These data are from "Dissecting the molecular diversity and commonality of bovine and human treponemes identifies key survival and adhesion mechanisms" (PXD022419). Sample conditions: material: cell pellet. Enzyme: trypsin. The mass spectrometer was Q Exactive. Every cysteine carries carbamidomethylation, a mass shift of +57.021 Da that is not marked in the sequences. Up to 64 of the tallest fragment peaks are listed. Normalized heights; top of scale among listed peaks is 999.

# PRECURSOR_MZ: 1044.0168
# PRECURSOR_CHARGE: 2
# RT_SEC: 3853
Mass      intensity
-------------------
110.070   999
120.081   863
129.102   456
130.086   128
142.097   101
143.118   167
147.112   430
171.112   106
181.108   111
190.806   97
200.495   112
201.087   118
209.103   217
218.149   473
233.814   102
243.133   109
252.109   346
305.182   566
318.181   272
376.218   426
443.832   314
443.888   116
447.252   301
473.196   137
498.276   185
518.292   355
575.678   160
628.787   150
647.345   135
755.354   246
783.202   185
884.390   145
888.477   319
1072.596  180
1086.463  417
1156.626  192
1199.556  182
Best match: GIFAHNDEMALGAIEAAASAK
Est. probability: 99%
Calculated monoisotopic mass: 2086.0153 Da
Error: +1.8 ppm
Share of listed intensity explained: 79%
Bond coverage: 13 of 20
Observed mass: 2086.019 Da
Stretches of unproven order: G1-I2, A4-E8, A13-E15
Explained peaks:
mz,ion
110.070,immonium H
120.081,immonium F
129.102,y1-H2O
130.086,y1-NH3
143.118,a2
147.112,y1
171.112,b2
181.108,int(AH-CO)
201.087,int(EA)
209.103,int(AH)
218.149,y2
243.133,int(IE)
252.109,int(HN)
305.182,y3
318.181,b3
376.218,y4
447.252,y5
518.292,y6
628.787,b12++
884.390,b8
888.477,y10
1072.596,y12
1086.463,b10
1199.556,b11